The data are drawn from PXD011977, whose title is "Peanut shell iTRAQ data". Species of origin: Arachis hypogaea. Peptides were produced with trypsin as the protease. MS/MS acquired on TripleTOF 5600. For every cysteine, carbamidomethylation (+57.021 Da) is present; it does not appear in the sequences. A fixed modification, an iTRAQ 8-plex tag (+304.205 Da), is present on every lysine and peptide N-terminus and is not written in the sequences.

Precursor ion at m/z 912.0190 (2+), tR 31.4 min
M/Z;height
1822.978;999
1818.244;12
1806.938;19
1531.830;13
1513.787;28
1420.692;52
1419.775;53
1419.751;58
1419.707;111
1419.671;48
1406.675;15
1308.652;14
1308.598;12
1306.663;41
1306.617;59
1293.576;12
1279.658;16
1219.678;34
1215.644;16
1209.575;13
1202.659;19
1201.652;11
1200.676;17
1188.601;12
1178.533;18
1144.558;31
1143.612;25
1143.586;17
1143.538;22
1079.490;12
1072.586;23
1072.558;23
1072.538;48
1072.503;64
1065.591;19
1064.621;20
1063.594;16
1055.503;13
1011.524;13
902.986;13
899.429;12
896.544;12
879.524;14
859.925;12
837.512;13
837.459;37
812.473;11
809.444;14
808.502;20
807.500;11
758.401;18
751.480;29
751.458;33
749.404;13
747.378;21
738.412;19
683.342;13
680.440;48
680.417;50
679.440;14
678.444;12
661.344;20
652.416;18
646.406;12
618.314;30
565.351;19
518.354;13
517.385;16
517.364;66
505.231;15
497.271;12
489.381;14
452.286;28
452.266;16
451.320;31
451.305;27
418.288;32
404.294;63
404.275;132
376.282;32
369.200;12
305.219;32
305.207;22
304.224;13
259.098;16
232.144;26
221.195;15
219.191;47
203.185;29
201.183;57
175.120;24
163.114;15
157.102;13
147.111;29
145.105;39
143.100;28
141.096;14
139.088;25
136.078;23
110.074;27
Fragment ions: y1 = 175.120 | y2 = 232.144 | y5 = 505.231 | y6 = 618.314 | y10 = 1072.538 | y11 = 1143.586 | y12 = 1306.617 | y13 = 1419.707 | b1 = 404.275 | b2 = 517.364 | b3 = 680.440 | b4 = 751.458 | y10-NH3 = 1055.503 | a1 = 376.282 | precursor-H2O^2+ = 902.986 | precursor = 1822.978 | imm Y = 136.078
Best hit: VLYAPVEEIGSEGR, very strong
Modifications: only the fixed ones
Monoisotopic mass: 1821.9779 Da
Backbone bonds with an ion: 8 of 13
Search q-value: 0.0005
Neutral mass: 1822.023 Da
Stretches of unproven order: P5-E8, G10-E12